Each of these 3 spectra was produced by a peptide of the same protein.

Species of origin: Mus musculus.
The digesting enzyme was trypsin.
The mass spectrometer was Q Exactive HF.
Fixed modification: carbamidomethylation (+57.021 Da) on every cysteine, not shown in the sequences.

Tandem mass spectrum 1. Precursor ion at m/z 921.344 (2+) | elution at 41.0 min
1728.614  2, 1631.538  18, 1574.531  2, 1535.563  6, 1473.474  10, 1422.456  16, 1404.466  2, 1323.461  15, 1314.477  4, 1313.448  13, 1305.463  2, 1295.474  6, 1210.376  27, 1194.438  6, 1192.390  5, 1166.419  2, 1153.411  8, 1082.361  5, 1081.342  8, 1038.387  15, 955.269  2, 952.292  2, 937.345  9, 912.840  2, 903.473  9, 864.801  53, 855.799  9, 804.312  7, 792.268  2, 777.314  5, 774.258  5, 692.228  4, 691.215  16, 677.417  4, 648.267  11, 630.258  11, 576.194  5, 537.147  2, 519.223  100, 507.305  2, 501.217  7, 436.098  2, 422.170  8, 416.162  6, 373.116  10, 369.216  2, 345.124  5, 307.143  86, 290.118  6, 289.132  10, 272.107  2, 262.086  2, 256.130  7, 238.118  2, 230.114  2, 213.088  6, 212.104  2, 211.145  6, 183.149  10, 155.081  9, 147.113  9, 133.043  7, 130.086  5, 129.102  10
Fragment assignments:
mz,ion
519.223,y4
307.143,y2
864.801,y14²⁺
1631.538,y13
691.215,PGTCCD internal
1038.387,y8
1323.461,b11
1313.448,y10
648.267,y5
630.258,y5-H2O
373.116,PDC internal
183.149,a2
289.132,y2-H2O
1473.474,y11
129.102,y1-H2O
855.799,y14-H2O²⁺
937.345,y7
155.081,PG internal
147.113,y1
1153.411,y9
422.170,y3
133.043,imm C(cam)
804.312,b7
256.130,PGT internal
501.217,y4-H2O
213.088,PD internal
416.162,PGTC internal
1535.563,b13
290.118,y2-NH3
1295.474,a11
1194.438,b10
211.145,b2
130.086,y1-NH3
777.314,y6
576.194,PGTCC internal
369.216,b4
1574.531,y12
238.118,PGT-H2O internal
1728.614,y14
436.098,CCD internal
262.086,TC internal
912.840,p-NH3²⁺
1305.463,b11-H2O
537.147,TCCD internal
Likeliest peptide: IPGTCCDTCEEPDCK 99%

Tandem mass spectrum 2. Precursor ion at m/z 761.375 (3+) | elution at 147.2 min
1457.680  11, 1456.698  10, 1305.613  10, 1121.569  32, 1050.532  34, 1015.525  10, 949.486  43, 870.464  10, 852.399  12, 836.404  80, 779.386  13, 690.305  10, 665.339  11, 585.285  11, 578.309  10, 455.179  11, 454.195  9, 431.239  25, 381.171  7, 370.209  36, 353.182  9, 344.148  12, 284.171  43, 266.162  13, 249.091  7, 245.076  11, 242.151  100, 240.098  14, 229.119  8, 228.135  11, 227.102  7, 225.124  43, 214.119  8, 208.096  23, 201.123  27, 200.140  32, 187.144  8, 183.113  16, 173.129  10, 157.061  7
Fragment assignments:
mz,ion
242.151,b2
836.404,y7
949.486,y8
284.171,y2
225.124,b2-NH3
370.209,b3
1050.532,y9
200.140,QV-CO internal
1121.569,y10
201.123,LS internal
431.239,y3
183.113,LS-H2O internal
779.386,y6
266.162,y2-H2O
344.148,VED internal
228.135,QV internal
665.339,y5
245.076,ED internal
1456.698,y13
173.129,LS-CO internal
578.309,y4
353.182,b3-NH3
229.119,VE internal
249.091,TM[+15.9949] internal
Likeliest peptide: LQQVEDLSTM[+15.9949]ATLGNSFFHK 99%

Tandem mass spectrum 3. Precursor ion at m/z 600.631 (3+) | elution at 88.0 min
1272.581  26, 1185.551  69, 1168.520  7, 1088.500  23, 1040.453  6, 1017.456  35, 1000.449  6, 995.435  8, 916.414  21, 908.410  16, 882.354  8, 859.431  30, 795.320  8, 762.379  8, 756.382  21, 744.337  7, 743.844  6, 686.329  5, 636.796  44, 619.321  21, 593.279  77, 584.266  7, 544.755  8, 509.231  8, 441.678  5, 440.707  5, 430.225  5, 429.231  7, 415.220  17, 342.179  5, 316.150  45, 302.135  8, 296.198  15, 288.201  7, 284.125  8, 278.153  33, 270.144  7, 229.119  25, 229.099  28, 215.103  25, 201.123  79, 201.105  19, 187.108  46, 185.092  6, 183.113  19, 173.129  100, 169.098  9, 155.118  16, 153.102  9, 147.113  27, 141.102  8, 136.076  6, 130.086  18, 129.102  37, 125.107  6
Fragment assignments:
mz,ion
173.129,a2
201.123,b2
593.279,y10²⁺
1185.551,y10
187.108,VS internal
316.150,SLD internal
636.796,y11²⁺
129.102,y1-H2O
1017.456,y8
278.153,y2
147.113,y1
1272.581,y11
215.103,DV internal
229.119,LD internal
1088.500,y9
756.382,y6
619.321,y5
916.414,y7
183.113,b2-H2O
130.086,y1-NH3
415.220,SLDV internal
296.198,b3-H2O
169.098,PA internal
509.231,y8²⁺
302.135,DVS internal
284.125,DVS-H2O internal
544.755,y9²⁺
141.102,PA-CO internal
270.144,PAT internal
1168.520,y10-NH3
429.231,b4
743.844,y13²⁺
185.092,SP internal
342.179,NNI internal
686.329,y12²⁺
Likeliest peptide: LSLDVSPATCHNNIMK 99%

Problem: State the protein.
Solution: von Willebrand factor (Vwf, Q8CIZ8).